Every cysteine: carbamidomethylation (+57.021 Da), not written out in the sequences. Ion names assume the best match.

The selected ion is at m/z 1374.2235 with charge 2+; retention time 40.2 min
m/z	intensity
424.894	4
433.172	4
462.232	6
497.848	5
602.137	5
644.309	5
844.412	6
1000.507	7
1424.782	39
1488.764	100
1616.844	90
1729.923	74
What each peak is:
- 462.23: b5
- 1000.51: b11-H2O
- 1424.78: y13-CH4SO
- 1488.76: y13
- 1616.84: y15
- 1729.92: y16
Proposed sequence: GVSFAVADASILGAPVESM[+15.9949]TLNQQVVK [0.60]; alternatively anything else [0.40]
Observed mass: 2746.432 Da

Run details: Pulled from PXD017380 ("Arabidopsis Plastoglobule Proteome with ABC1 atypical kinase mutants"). organism=Arabidopsis thaliana. Cleaved with trypsin. Instrument used: Q Exactive.